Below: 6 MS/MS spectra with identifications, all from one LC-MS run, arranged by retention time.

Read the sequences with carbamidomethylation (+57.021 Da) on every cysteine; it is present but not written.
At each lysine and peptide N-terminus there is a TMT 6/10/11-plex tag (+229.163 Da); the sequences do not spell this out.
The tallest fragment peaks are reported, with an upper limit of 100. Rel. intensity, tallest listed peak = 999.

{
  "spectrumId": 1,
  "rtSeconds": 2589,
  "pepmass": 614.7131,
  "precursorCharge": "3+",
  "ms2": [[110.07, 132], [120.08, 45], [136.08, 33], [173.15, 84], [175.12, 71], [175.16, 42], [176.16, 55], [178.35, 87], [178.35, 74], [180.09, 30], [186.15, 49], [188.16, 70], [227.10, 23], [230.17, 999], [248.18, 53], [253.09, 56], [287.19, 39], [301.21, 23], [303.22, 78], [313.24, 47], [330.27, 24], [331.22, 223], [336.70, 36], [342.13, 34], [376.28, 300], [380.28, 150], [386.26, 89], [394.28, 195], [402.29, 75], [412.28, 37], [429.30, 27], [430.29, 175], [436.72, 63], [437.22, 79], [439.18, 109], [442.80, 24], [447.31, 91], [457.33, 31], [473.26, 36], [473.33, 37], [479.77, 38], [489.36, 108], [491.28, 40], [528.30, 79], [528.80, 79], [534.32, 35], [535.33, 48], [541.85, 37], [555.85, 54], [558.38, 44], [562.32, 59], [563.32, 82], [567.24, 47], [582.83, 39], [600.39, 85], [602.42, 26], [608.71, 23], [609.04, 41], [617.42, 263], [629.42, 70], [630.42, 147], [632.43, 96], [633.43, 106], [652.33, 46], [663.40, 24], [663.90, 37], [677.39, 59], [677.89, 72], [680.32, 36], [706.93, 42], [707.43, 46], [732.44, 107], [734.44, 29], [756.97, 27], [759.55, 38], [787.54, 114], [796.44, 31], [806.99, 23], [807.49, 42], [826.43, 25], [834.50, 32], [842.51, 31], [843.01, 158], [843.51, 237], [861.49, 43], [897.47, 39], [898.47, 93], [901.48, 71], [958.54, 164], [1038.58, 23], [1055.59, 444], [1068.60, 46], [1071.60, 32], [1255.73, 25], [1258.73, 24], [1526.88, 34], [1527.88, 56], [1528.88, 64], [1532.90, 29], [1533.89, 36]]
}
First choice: TVKPPEDQLK, 0.99
Neutral mass: 1841.117 Da
Matched peaks: 230.17 is cleaved tag, 303.22 is a1+, 331.22 is b1+, 342.13 is PED internal, 376.28 is y1+, 394.28 is b3++, 402.29 is a2+, 412.28 is b2-H2O+, 430.29 is b2+, 439.18 is PPED internal, 442.80 is b4++, 479.77 is y6++, 489.36 is y2+, 528.30 is y7++, 528.80 is y7++ isotope, 555.85 is b6++, 567.24 is PPEDQ internal, 600.39 is y3-NH3+, 608.71 is precursor-H2O+++, 609.04 is precursor-NH3+++, 617.42 is y3+, 677.39 is b8++, 677.89 is b8++ isotope, 680.32 is PPEDQL internal, 706.93 is y8++, 707.43 is y8++ isotope, 732.44 is y4+, 759.55 is a3+, 787.54 is b3+, 861.49 is y5+, 958.54 is y6+, 1055.59 is y7+

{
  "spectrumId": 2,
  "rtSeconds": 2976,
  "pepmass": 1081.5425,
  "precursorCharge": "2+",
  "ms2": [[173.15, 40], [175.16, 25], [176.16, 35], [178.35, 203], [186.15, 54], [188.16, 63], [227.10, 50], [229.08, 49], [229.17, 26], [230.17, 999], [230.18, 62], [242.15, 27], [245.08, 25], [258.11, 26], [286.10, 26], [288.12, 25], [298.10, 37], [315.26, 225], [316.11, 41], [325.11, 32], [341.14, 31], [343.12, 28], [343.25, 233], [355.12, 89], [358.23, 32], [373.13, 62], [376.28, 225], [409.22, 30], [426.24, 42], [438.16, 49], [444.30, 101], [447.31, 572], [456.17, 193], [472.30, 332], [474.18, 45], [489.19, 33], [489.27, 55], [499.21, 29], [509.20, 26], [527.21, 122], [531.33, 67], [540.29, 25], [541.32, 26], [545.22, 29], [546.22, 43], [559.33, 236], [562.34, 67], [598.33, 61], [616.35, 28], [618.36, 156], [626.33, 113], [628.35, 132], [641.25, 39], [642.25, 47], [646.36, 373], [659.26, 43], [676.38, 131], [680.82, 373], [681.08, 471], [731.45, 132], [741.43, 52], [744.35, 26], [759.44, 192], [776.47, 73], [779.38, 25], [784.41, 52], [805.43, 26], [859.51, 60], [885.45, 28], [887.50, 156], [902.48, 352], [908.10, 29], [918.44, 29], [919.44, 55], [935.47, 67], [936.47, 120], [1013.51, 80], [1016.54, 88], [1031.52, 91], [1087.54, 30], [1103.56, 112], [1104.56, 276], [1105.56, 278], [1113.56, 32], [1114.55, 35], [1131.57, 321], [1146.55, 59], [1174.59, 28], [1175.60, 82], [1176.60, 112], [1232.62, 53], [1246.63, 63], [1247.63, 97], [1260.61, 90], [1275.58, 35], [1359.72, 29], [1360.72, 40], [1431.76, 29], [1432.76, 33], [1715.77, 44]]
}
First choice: IESSLQEDEPENDAK, 0.99
Organism: Homo sapiens | Neutral mass: 2161.070 Da
Matched peaks: 227.10 is EP internal, 230.17 is cleaved tag, 242.15 is LQ internal, 245.08 is ED internal, 258.11 is QE internal, 315.26 is a1+, 341.14 is PEN internal, 343.25 is b1+, 355.12 is QED-H2O internal, 373.13 is QED internal, 376.28 is y1+, 444.30 is a2+, 447.31 is y2+, 456.17 is PEND internal, 472.30 is b2+, 527.21 is PENDA internal, 531.33 is a3+, 541.32 is b3-H2O+, 559.33 is b3+, 562.34 is y3+, 618.36 is a4+, 628.35 is b4-H2O+, 646.36 is b4+, 676.38 is y4+, 731.45 is a5+, 741.43 is b5-H2O+, 759.44 is b5+, 805.43 is y5+, 859.51 is a6+, 885.45 is y6-NH3+, 887.50 is b6+, 902.48 is y6+, 1013.51 is y7-H2O+, 1016.54 is b7+, 1031.52 is y7+, 1113.56 is b8-H2O+, 1114.55 is b8-NH3+, 1131.57 is b8+, 1146.55 is y8+, 1232.62 is a9+, 1260.61 is b9+, 1275.58 is y9+, 1715.77 is b13+

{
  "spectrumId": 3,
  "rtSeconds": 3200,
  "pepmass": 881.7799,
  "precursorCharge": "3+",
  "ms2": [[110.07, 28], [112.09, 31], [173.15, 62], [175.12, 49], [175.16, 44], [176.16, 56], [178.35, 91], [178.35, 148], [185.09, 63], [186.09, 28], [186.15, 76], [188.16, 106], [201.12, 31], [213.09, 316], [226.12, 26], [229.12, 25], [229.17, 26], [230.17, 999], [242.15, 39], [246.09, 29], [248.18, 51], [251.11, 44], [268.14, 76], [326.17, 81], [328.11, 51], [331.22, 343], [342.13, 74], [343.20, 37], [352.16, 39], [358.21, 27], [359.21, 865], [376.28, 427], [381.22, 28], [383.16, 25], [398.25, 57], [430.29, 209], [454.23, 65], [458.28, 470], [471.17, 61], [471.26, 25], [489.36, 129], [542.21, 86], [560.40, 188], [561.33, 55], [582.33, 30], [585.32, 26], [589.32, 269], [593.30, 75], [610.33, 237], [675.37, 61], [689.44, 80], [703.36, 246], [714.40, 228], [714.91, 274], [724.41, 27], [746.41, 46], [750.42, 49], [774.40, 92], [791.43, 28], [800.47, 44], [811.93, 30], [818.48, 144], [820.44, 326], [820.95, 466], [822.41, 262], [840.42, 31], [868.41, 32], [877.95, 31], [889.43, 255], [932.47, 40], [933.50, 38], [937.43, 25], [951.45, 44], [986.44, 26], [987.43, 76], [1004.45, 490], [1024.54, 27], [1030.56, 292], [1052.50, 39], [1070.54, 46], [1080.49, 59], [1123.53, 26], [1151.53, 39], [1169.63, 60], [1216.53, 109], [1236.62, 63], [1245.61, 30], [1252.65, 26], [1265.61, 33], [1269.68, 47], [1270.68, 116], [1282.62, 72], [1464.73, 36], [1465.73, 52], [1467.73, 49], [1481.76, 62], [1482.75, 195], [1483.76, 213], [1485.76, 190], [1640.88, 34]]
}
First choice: EVMNADDPDLQRPDEEAIK, 0.99
Neutral mass: 2642.318 Da
Matched peaks: 112.09 is immonium R-NH3, 185.09 is DP-CO internal, 186.09 is NA internal, 201.12 is DL-CO internal, 213.09 is DP internal, 229.12 is DL internal, 230.17 is cleaved tag, 242.15 is LQ internal, 246.09 is MN internal, 326.17 is PDL internal, 328.11 is DDP internal, 331.22 is a1+, 342.13 is PDE internal, 359.21 is b1+, 376.28 is y1+, 398.25 is LQR internal, 430.29 is a2+, 454.23 is PDLQ internal, 458.28 is b2+, 471.17 is PDEE internal, 489.36 is y2+, 542.21 is PDEEA internal, 560.40 is y3+, 561.33 is a3+, 585.32 is y8-NH3++, 589.32 is b3+, 610.33 is PDLQR internal, 675.37 is a4+, 689.44 is y4+, 703.36 is b4+, 714.40 is y10++, 714.91 is y10++ isotope, 746.41 is a5+, 774.40 is b5+, 800.47 is y5-H2O+, 811.93 is y12-NH3++, 818.48 is y5+, 820.44 is y12++, 820.95 is y12++ isotope, 877.95 is y13++, 889.43 is b6+, 933.50 is y6+, 986.44 is b7-H2O+, 987.43 is b7-NH3+, 1004.45 is b7+, 1030.56 is y7+, 1169.63 is y8-NH3+, 1216.53 is b9+

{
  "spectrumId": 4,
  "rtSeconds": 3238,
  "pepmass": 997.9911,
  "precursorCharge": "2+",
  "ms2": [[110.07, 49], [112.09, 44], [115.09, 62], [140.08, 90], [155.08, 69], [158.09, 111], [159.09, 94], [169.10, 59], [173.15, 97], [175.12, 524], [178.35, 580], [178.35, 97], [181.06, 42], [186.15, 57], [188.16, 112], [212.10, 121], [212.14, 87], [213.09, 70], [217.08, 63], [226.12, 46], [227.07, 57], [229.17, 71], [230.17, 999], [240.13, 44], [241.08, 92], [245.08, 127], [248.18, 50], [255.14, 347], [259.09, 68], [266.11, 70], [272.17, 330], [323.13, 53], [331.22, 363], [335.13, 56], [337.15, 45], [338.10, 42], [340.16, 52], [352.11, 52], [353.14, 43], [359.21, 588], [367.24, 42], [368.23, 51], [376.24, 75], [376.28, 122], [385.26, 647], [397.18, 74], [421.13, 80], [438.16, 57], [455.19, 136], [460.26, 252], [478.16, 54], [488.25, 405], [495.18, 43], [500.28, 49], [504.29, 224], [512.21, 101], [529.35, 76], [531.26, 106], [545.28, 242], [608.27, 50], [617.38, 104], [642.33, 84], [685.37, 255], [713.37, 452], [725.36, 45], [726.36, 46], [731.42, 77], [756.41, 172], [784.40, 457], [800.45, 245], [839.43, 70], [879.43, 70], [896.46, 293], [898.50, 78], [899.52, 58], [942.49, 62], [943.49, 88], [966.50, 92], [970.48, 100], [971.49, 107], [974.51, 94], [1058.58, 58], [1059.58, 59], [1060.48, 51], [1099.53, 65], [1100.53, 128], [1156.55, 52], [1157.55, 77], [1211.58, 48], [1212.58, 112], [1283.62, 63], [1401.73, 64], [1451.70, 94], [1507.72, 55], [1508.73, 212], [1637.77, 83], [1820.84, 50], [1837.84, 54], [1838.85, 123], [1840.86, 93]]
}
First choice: EEGPAAWEGPNQDLPR, 0.99
Organism: Homo sapiens | Neutral mass: 1993.968 Da
Matched peaks: 112.09 is immonium R-NH3, 155.08 is GP internal, 158.09 is y1-NH3+, 159.09 is immonium W, 169.10 is PA internal, 175.12 is y1+, 212.10 is PN internal, 226.12 is GPA internal, 230.17 is cleaved tag, 240.13 is PAA internal, 255.14 is y2-NH3+, 272.17 is y2+, 331.22 is a1+, 340.16 is PNQ internal, 359.21 is b1+, 367.24 is y3-H2O+, 368.23 is y3-NH3+, 385.26 is y3+, 397.18 is GPNQ internal, 455.19 is PNQD internal, 460.26 is a2+, 488.25 is b2+, 500.28 is y4+, 545.28 is b3+, 642.33 is b4+, 685.37 is a5+, 713.37 is b5+, 725.36 is y6-NH3+, 756.41 is a6+, 784.40 is b6+, 839.43 is y7+, 879.43 is y8-NH3+, 896.46 is y8+, 942.49 is a7+, 970.48 is b7+, 971.49 is b7+ isotope, 1099.53 is b8+, 1156.55 is b9+, 1211.58 is y10+, 1507.72 is y14+

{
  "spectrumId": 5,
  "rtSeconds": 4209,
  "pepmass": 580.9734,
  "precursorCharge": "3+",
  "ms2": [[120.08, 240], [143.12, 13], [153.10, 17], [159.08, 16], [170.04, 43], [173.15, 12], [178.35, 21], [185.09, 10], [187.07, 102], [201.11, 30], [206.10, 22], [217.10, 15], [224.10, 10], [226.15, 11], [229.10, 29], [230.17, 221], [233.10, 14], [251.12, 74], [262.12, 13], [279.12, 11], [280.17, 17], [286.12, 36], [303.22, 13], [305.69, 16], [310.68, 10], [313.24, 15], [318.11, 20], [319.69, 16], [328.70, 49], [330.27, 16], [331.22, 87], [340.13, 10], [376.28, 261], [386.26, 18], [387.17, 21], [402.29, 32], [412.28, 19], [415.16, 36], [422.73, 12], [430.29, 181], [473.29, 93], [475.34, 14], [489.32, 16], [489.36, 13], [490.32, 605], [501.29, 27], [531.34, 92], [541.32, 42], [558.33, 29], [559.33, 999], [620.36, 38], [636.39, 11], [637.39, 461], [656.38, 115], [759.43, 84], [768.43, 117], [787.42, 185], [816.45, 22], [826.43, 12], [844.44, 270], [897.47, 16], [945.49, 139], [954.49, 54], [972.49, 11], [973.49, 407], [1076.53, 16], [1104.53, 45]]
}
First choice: TVEPMGEMFNK, 0.99
Organism: Mus musculus | Neutral mass: 1739.898 Da
Matched peaks: 120.08 is immonium F, 159.08 is GE-CO internal, 187.07 is GE internal, 201.11 is PM-CO internal, 229.10 is PM internal, 230.17 is cleaved tag, 251.12 is MF-CO internal, 262.12 is FN internal, 279.12 is MF internal, 286.12 is PMG internal, 303.22 is a1+, 310.68 is y3-NH3++, 318.11 is MGE internal, 331.22 is b1+, 376.28 is y1+, 402.29 is a2+, 412.28 is b2-H2O+, 415.16 is EPMG internal, 430.29 is b2+, 473.29 is y2-NH3+, 490.32 is y2+, 531.34 is a3+, 541.32 is b3-H2O+, 559.33 is b3+, 620.36 is y3-NH3+, 637.39 is y3+, 656.38 is b4+, 759.43 is a5+, 768.43 is y4+, 787.42 is b5+, 816.45 is a6+, 826.43 is b6-H2O+, 844.44 is b6+, 897.47 is y5+, 945.49 is a7+, 954.49 is y6+, 973.49 is b7+, 1076.53 is a8+, 1104.53 is b8+

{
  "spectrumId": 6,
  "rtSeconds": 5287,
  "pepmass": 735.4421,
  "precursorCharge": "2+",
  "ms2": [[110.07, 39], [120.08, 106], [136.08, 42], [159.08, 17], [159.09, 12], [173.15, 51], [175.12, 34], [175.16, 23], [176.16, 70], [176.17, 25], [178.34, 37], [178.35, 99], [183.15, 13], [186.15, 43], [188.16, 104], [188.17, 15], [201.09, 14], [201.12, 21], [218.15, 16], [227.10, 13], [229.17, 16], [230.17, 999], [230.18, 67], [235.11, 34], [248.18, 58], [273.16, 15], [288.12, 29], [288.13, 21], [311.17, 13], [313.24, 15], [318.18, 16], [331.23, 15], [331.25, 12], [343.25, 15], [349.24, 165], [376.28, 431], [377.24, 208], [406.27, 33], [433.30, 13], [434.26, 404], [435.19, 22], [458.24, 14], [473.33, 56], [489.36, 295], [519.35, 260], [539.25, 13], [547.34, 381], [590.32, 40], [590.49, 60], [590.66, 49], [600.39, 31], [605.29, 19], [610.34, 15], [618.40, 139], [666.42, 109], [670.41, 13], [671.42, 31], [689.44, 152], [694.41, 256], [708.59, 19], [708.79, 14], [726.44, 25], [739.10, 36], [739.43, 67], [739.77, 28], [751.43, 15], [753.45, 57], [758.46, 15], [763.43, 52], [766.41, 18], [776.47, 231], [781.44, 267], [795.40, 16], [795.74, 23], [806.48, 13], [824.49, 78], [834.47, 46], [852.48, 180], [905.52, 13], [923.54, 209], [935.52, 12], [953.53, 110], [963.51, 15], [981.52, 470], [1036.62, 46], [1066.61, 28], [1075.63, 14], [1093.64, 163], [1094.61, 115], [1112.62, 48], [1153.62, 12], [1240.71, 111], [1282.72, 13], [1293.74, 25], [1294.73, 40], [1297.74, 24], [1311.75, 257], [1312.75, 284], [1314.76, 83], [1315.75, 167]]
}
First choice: FGLFSAEIK, 0.99
Neutral mass: 1468.870 Da
Matched peaks: 120.08 is immonium F, 159.08 is SA internal, 201.09 is AE internal, 230.17 is cleaved tag, 235.11 is FS internal, 288.12 is SAE internal, 318.18 is GLF internal, 349.24 is a1+, 376.28 is y1+, 377.24 is b1+, 406.27 is a2+, 434.26 is b2+, 435.19 is FSAE internal, 489.36 is y2+, 519.35 is a3+, 547.34 is b3+, 600.39 is y3-H2O+, 618.40 is y3+, 666.42 is a4+, 689.44 is y4+, 694.41 is b4+, 726.44 is precursor-H2O++, 753.45 is a5+, 758.46 is y5-H2O+, 763.43 is b5-H2O+, 776.47 is y5+, 781.44 is b5+, 824.49 is a6+, 834.47 is b6-H2O+, 852.48 is b6+, 905.52 is y6-H2O+, 923.54 is y6+, 953.53 is a7+, 963.51 is b7-H2O+, 981.52 is b7+, 1036.62 is y7+, 1066.61 is a8+, 1075.63 is y8-H2O+, 1093.64 is y8+, 1094.61 is b8+

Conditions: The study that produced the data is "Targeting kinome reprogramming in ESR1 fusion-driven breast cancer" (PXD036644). The study covers Homo sapiens and Mus musculus. Sample details: material: patient-derived xenograft tumor; clinical group: ER-positive breast cancer; fraction: 05. Protease: trypsin. Acquisition: HCD on LTQ Orbitrap.